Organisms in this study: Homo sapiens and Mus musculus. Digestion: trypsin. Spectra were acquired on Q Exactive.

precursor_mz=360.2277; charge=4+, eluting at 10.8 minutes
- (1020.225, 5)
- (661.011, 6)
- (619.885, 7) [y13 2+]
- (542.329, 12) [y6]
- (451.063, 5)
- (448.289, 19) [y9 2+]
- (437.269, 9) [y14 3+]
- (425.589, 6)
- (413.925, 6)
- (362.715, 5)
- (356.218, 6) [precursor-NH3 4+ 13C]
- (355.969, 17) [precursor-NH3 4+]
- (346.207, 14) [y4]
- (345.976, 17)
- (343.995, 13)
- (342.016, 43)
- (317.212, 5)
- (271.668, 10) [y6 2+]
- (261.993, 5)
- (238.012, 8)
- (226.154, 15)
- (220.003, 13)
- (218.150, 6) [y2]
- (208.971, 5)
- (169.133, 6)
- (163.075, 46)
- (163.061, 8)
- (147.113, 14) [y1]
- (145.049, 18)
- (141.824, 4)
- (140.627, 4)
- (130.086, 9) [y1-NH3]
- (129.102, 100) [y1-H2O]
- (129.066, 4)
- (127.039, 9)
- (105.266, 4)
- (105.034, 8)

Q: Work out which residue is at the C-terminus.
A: K (lysine).

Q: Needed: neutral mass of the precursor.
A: Applying (m/z − 1.00728) × 4 yields 1436.882 Da.

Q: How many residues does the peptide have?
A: Residue count: 15.

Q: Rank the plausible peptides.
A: KAGGTKPKKPVGAAK
Estimated confidence: 0.99